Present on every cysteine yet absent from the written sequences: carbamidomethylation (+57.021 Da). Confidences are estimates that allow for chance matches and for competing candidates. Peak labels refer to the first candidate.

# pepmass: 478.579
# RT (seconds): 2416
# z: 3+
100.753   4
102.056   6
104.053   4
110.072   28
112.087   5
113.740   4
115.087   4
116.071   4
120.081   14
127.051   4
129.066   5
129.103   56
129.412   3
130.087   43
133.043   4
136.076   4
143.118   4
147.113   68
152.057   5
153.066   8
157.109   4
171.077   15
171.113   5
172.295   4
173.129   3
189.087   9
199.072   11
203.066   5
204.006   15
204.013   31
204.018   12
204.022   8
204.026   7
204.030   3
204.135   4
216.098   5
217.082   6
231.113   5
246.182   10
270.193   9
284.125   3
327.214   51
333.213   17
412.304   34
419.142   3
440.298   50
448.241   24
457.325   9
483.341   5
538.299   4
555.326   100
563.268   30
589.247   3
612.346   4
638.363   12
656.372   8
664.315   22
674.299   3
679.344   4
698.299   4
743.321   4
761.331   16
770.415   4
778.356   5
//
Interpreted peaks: 147.113 -> y1 | 246.182 -> y2 | 333.213 -> y3 | 448.241 -> y4 | 563.268 -> y5 | 664.315 -> y6 | 778.356 -> y7 | 270.193 -> b2 | 327.214 -> b3 | 440.298 -> b4 | 555.326 -> b5 | 656.372 -> b6 | 770.415 -> b7 | 129.103 -> y1-H2O | 130.087 -> y1-NH3 | 761.331 -> y7-NH3 | 538.299 -> b5-NH3 | 638.363 -> b6-H2O | 412.304 -> a4 | 143.118 -> internal LG-CO | 171.113 -> internal LG | 189.087 -> internal DT-CO | 199.072 -> internal DT-H2O | 203.066 -> internal DS | 216.098 -> internal TN | 217.082 -> internal DT | 419.142 -> internal TDDS | 112.087 -> imm R-NH3
Sequence: RLGLDTNTDDSVK (prob. 99%)
Mods: none
Chemical formula: C58H100N18O24
Theoretical neutral mass: 1432.7158 Da
Explained intensity: 71%
Bonds covered: 11 of 12
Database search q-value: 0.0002
Order not fixed by the main ion series: R1-L2

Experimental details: The enzyme used for digestion was trypsin. Source instrument: Q Exactive.